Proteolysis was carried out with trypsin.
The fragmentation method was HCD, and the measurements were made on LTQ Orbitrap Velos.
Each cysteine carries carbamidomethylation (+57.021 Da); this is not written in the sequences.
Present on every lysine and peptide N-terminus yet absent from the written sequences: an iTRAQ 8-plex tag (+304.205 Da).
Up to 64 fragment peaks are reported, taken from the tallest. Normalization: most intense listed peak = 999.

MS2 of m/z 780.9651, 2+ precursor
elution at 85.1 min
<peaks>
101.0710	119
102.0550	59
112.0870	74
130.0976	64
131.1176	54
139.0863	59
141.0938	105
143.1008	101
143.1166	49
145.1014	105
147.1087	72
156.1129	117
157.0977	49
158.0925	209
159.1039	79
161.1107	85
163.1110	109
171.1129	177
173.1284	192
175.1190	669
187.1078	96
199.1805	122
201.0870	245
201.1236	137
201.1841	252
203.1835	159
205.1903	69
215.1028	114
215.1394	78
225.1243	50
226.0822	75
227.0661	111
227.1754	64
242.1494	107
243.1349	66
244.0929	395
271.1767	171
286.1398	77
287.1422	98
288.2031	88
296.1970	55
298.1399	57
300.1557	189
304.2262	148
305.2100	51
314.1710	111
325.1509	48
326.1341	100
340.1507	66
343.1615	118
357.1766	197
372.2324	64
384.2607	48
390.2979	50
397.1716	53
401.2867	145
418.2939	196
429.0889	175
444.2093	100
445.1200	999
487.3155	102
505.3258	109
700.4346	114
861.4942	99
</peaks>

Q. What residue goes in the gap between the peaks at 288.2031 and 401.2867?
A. The gap amounts to 113.0836; the matching residue is leucine or isoleucine (L/I) at residue mass 113.0841.

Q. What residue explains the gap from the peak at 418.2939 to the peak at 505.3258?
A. The match is serine (S): gap 87.0319, residue mass 87.0320.

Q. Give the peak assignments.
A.
  175.1190 y1
  288.2031 y2
  401.2867 y3
  700.4346 y6
  418.2939 b1
  505.3258 b2
  861.4942 b5
  158.0925 y1-17
  271.1767 y2-17
  384.2607 y3-17
  487.3155 b2-18
  390.2979 a1
  286.1398 internal DVA
  300.1557 internal VAE
  314.1710 internal AEL
  343.1615 internal QDV
  357.1766 internal LQD
  444.2093 internal SLQD
  101.0710 immonium Q
  102.0550 immonium E
  112.0870 immonium R-17
  305.2100 cleaved tag

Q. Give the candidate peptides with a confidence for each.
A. LSLQDVAELLR, almost certain, 99%

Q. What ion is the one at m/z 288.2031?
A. Assignment for m/z 288.2031: y2, i.e. the last 2 residues (LR), charge 1+.

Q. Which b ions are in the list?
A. b1, b2 and b5.

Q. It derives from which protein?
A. Sirtuin 3 (Sirt3, A0A8I5XWT5, Rattus norvegicus), residues 71 to 81.